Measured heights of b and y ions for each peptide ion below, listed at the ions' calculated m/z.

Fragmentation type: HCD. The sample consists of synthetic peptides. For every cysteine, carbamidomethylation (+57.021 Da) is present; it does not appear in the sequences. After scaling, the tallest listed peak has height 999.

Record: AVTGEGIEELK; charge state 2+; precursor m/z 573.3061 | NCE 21
147.11[159][y1] 171.11[749][b2] 260.20[91][y2] 272.16[243][b3] 458.22[160][b5] 488.25[890][y9²⁺] 518.28[117][y4] 537.79[54][y10²⁺] 628.33[67][b7] 631.37[38][y5]
688.39[281][y6] 817.43[116][y7] 874.45[370][y8] 886.42[138][b9] 975.50[999][y9] 999.50[77][b10]

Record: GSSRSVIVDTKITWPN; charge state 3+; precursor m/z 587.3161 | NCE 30
133.06[414][y1] 230.11[999][y2] 287.65[37][b6²⁺] 388.19[52][b4] 416.19[57][y3] 574.29[243][b6] 622.35[79][b12²⁺] 672.88[150][b13²⁺] 687.38[500][b7] 758.42[116][y6]
765.92[189][b14²⁺] 786.45[226][b8] 859.47[71][y7] 901.47[236][b9] 974.49[74][y8] 1002.52[77][b10]

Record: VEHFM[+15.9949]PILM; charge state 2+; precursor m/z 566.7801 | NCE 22
150.06[832][y1] 263.14[755][y2] 366.18[189][b3] 435.71[690][b7²⁺] 492.25[857][b8²⁺] 513.25[297][b4] 660.28[512][b5] 870.42[819][b7] 983.50[999][b8]

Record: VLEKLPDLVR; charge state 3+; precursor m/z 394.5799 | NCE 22
175.12[26][y1] 194.14[7][y3²⁺] 213.16[188][b2] 274.19[37][y2] 292.19[4][b5²⁺] 300.18[104][y5²⁺] 340.72[3][b6²⁺] 342.20[8][b3] 356.72[23][y6²⁺] 387.27[94][y3]
398.23[10][b7²⁺] 420.77[183][y7²⁺] 470.30[12][b4] 485.29[664][y8²⁺] 502.30[66][y4] 541.83[999][y9²⁺] 599.35[629][y5] 712.44[241][y6] 795.46[16][b7] 840.53[52][y7]
908.55[4][b8]

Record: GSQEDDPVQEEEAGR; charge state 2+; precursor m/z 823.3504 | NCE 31
145.06[24][b2] 175.12[30][y1] 232.14[81][y2] 273.12[74][b3] 303.18[117][y3] 402.16[92][b4] 432.22[111][y4] 507.75[95][y9²⁺] 517.19[52][b5] 561.26[138][y5]
565.26[20][y10²⁺] 632.22[77][b6] 687.29[4][y12²⁺] 690.31[229][y6] 729.27[4][b7] 751.32[24][y13²⁺] 818.36[310][y7] 828.34[86][b8] 917.43[79][y8] 956.40[34][b9]
1014.49[999][y9] 1085.44[13][b10] 1129.51[247][y10] 1214.48[11][b11] 1244.54[271][y11] 1373.58[160][y12]

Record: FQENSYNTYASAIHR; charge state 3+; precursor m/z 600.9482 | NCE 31
156.59[7][y2²⁺] 175.12[150][y1] 213.13[8][y3²⁺] 248.65[15][y4²⁺] 276.13[307][b2] 292.17[61][y5²⁺] 312.18[163][y2] 327.69[48][y6²⁺] 405.18[65][b3] 409.22[44][y7²⁺]
425.26[162][y3] 459.74[26][y8²⁺] 496.30[176][y4] 516.76[32][y9²⁺] 519.22[34][b4] 583.33[679][y5] 598.30[33][y10²⁺] 606.25[76][b5] 641.81[50][y11²⁺] 654.37[999][y6]
698.83[52][y12²⁺] 763.36[91][y13²⁺] 769.32[42][b6] 817.43[411][y7] 883.36[43][b7] 918.48[234][y8] 984.41[67][b8] 1032.52[187][y9] 1195.59[32][y10] 1282.62[23][y11]

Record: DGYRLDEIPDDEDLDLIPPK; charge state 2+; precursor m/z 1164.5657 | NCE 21
341.22[999][y3] 567.39[52][y5] 720.33[93][b6] 795.50[77][y7] 849.37[83][b7] 881.38[76][b15²⁺] 937.92[58][b16²⁺] 962.46[134][b8] 1039.57[68][y9] 1107.05[379][y19²⁺]
1154.59[78][y10] 1289.56[52][b11] 1366.67[44][y12] 1608.80[37][y14] 1761.74[66][b15] 1987.91[340][b17]